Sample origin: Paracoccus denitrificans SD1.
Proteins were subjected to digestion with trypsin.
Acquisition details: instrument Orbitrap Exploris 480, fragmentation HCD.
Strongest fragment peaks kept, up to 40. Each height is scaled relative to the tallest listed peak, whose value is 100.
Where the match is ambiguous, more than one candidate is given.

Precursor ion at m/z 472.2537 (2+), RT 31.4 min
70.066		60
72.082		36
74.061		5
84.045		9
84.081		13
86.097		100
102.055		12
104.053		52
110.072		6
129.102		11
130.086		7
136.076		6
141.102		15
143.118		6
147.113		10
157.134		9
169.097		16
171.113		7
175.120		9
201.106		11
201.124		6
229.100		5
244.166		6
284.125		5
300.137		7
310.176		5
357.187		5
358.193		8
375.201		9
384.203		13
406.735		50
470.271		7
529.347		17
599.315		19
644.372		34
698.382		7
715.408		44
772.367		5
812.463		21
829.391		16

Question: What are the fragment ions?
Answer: 175.120 y1 | 529.347 y5 | 644.372 y6 | 715.408 y7 | 812.463 y8 | 406.735 y8^2 | 229.100 b2 | 300.137 b3 | 698.382 y7-NH3 | 201.106 a2 | 141.102 int. PA-CO | 169.097 int. PA | 284.125 int. PAN(+0.98) | 70.066 immonium P | 86.097 immonium L/I | 104.053 immonium M

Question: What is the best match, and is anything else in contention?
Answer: MPAN(+0.98)GAIIR
Chance of being right: 99%
Next best: n/a